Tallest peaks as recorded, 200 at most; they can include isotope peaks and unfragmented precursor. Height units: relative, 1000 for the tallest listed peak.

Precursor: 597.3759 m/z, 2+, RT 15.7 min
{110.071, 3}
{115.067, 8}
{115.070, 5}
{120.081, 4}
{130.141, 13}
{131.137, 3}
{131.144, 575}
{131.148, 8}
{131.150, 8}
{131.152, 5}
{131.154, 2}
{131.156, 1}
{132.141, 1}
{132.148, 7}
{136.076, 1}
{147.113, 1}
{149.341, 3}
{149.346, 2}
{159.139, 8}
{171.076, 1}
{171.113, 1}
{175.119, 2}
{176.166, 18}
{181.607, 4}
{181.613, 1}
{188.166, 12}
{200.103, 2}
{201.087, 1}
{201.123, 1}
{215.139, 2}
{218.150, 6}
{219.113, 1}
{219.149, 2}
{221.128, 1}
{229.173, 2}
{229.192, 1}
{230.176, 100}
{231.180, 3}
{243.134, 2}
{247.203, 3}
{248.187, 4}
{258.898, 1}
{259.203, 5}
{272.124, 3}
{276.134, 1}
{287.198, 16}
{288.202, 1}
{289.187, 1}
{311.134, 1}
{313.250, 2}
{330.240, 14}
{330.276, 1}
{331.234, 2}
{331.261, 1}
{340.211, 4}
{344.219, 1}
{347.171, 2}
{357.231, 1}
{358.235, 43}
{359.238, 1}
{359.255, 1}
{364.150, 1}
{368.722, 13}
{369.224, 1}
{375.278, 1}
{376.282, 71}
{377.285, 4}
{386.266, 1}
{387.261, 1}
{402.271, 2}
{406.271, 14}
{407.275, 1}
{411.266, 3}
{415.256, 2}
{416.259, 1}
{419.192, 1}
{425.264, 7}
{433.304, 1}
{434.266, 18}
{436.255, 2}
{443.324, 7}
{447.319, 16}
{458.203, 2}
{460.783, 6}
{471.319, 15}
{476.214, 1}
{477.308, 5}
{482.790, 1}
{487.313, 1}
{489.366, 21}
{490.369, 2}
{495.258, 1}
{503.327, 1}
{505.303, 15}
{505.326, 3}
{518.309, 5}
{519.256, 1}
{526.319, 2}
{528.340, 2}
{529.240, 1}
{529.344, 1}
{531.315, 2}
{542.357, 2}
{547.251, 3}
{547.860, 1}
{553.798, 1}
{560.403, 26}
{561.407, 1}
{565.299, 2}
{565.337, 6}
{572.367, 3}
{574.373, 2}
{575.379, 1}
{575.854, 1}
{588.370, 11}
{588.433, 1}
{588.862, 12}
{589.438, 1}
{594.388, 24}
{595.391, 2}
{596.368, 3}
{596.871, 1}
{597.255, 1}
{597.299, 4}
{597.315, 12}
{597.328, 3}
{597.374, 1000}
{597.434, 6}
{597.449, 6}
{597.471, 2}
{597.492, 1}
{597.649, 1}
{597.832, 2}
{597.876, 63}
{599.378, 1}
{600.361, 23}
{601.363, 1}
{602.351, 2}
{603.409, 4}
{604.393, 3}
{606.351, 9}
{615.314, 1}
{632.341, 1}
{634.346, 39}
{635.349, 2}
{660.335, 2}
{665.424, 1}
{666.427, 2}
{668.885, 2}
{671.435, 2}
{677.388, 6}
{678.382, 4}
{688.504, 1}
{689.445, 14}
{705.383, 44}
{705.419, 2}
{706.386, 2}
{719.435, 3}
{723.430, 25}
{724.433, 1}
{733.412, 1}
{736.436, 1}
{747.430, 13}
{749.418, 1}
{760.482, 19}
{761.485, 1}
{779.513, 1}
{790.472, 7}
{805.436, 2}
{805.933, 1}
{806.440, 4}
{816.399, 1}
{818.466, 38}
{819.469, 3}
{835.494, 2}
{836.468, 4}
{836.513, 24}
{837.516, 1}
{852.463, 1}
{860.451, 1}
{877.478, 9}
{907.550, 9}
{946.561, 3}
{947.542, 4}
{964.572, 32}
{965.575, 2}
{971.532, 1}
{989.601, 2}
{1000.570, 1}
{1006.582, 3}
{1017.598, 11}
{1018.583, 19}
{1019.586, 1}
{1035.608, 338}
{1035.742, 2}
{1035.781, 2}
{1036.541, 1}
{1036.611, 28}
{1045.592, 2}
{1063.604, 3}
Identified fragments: 120.081 F immonium; 130.141 reporter ion; 131.137 reporter ion; 131.144 reporter ion; 131.148 reporter ion; 131.150 reporter ion; 131.152 reporter ion; 259.203 a1+; 272.124 int(AEA); 287.198 b1+; 288.202 b1+ isotope; 359.255 y1-NH3+; 376.282 y1+; 377.285 y1+ isotope; 406.271 a2+; 407.275 a2+ isotope; 434.266 b2+; 477.308 a3+; 489.366 y2+; 490.369 y2+ isotope; 505.303 b3+; 560.403 y3+; 561.407 y3+ isotope; 588.370 precursor-H2O++; 588.862 precursor-NH3++; 597.374 precursor++; 606.351 a4+; 634.346 b4+; 635.349 b4+ isotope; 671.435 y4-H2O+; 677.388 a5+; 689.445 y4+; 705.383 b5+; 706.386 b5+ isotope; 760.482 y5+; 761.485 y5+ isotope; 790.472 a6+; 818.466 b6+; 819.469 b6+ isotope; 907.550 y6+
Proposed sequence: [TMT6plex]-GFAEAIK[TMT6plex] (prob. 0.99)
Chemical formula: C50[13C]8H94N10[15N]2O14
Calculated mass: 1192.7222 Da
Precursor mass error: +12.6 ppm
Intensity explained: 64%
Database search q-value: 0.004
Organism: Escherichia coli
Neutral mass: 1192.737 Da

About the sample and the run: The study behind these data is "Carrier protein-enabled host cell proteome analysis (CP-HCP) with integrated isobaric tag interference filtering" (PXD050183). The sample derives from Escherichia coli. DH5-alpha E. coli grown in LB, lysed, trypsin-digested, TMT-labelled and multiplexed with varying carrier proteome and BSA; analysed on Orbitrap Fusion by data-dependent MS2 or SPS-MS3 with real-time search. Digestion protease: trypsin. Precursors were fragmented using HCD; instrument: Orbitrap Fusion.